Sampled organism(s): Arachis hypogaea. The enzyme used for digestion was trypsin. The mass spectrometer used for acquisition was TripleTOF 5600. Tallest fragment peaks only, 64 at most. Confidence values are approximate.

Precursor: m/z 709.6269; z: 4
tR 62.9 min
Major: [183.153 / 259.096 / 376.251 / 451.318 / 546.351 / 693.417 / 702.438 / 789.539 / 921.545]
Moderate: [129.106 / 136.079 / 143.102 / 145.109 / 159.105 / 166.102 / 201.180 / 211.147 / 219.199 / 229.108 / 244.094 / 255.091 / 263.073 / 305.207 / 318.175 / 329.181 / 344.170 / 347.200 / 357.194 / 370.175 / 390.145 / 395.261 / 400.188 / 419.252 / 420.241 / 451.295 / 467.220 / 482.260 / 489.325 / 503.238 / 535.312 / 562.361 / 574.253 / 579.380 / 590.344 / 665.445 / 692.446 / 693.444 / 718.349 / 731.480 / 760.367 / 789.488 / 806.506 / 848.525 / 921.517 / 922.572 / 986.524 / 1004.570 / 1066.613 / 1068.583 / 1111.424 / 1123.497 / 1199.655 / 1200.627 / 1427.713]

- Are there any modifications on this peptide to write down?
  Yes, it has an iTRAQ 8-plex tag on the N-terminus, oxidation on M7 and an iTRAQ 8-plex tag on K20.

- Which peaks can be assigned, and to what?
  451.318 is y1 +K[iTRAQ8plex]; 579.380 is y2 +Q; 395.261 is y4 2+ +PL; 376.251 is b1 +[iTRAQ8plex]-A; 489.325 is b2 +I; 546.351 is b3 +G; 693.417 is b4 +F; 806.506 is b5 +I; 921.545 is b6 +D; 1068.583 is b7 +M[Oxidation]; 1427.713 is b10 +MID; 562.361 is y2-NH3; 1004.570 is b7-CH4SO

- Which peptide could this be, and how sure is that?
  {"[iTRAQ8plex]-AIGFIDM[Oxidation]MIDYSIANAPLQK[iTRAQ8plex]": "85%", "[iTRAQ8plex]-AIGFIDMM[Oxidation]IDYSIANAPLQK[iTRAQ8plex]": "15%"}

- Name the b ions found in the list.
  b1, b2, b3, b4, b5, b6, b7 and b10.

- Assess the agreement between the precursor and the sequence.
  The error is -13.6 ppm, given a calculated m/z of 709.6366.